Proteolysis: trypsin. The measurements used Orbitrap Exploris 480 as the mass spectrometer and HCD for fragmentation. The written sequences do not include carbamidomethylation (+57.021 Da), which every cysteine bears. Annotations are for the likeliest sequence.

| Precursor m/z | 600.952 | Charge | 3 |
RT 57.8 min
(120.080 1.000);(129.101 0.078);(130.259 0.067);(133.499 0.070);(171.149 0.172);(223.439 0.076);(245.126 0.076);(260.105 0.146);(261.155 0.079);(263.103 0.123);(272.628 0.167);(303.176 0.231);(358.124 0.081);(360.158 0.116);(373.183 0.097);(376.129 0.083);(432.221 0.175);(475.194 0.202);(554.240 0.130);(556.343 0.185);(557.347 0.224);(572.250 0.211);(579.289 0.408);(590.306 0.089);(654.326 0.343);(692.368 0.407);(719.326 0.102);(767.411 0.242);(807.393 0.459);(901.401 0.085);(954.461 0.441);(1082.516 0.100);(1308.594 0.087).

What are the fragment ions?
120.080 → imm(F)
807.393 → y6+
954.461 → y7+
579.289 → y4+
692.368 → y5+
303.176 → y2+
572.250 → b5+
475.194 → b4+
432.221 → y3+
260.105 → b2+
554.240 → b5-H2O+
263.103 → internal-FD
719.326 → b6+
1082.516 → y8+
373.183 → internal-PFQ
376.129 → internal-CQS
245.126 → internal-PF

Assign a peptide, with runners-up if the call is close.
VCQSPFQFDLFEQR
Chance of being right: 99%

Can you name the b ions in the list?
b2, b4, b5 and b6.

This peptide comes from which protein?
NOmpA Homolog (Drosophila nompA: no mechanoreceptor potential A) (noah-1, Q8T3B7), residues 103 to 116.

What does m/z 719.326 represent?
The peak at m/z 719.326 is assigned to b6+, which represents the first 6 residues (VCQSPF), charge 1+.